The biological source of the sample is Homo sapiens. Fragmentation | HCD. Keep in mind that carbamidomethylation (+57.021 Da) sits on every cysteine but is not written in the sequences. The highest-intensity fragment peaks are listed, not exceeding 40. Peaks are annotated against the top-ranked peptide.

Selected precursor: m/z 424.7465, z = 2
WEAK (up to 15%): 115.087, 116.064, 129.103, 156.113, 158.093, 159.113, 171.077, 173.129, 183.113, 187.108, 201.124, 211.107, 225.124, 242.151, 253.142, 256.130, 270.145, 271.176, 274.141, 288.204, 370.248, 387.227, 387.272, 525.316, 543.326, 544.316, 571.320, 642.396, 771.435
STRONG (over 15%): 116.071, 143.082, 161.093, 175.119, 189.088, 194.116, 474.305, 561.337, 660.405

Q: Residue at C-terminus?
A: Arginine, symbol R.

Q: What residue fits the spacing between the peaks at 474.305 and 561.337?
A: The spacing comes out at 87.032. That corresponds to serine (S), residue mass 87.032.

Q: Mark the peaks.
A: 158.093 (y(1)-NH3), 159.113 (internal-VS-CO), 161.093 (a(2)), 171.077 (b(2)-H2O), 173.129 (internal-TV-CO), 175.119 (y(1)), 183.113 (internal-TV-H2O), 187.108 (internal-VS), 189.088 (b(2)), 201.124 (internal-TV), 256.130 (internal-VSS-H2O), 270.145 (b(3)-H2O), 271.176 (y(2)-NH3), 274.141 (internal-VSS), 288.204 (y(2)), 370.248 (y(3)-NH3), 387.227 (internal-SSVL), 387.272 (y(3)), 474.305 (y(4)), 543.326 (y(5)-H2O), 544.316 (y(5)-NH3), 561.337 (y(5)), 642.396 (y(6)-H2O), 660.405 (y(6))

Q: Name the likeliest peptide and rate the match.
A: STVSSVLR, probability 99%

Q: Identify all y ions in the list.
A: y1, y2, y3, y4, y5 and y6.

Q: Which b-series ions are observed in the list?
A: b2.

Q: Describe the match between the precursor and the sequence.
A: The expected m/z is 424.7454, making the error +2.5 ppm.